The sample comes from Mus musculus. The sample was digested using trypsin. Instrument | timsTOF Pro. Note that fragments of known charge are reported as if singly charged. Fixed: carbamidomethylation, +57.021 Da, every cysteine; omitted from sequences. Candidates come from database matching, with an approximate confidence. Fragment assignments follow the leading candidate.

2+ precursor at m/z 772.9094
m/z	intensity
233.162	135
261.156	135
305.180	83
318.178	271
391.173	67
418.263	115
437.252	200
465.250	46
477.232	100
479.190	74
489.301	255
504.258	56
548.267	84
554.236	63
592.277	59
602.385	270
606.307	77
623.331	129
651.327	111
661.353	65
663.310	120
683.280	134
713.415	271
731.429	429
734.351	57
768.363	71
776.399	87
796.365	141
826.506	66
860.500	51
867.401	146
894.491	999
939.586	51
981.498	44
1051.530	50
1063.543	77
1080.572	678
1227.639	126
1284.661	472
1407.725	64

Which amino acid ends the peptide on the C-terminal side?
Lysine (K).

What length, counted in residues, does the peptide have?
Residue count: 13.

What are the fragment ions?
233.162 a2 | 261.156 b2 | 305.180 y3 | 318.178 b3 | 391.173 internal-GFW | 418.263 y4 | 437.252 a4 | 465.250 b4 | 477.232 internal-YEIA | 479.190 internal-WYE | 489.301 y5 | 504.258 internal-LGFW | 554.236 internal-GFWY | 592.277 internal-WYEI | 602.385 y6 | 623.331 a5 | 651.327 b5 | 713.415 y7-18 | 731.429 y7 | 894.491 y8 | 1063.543 y9-17 | 1080.572 y9 | 1227.639 y10 | 1284.661 y11

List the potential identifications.
FLGFWYEIALASK
Probability correct: 99%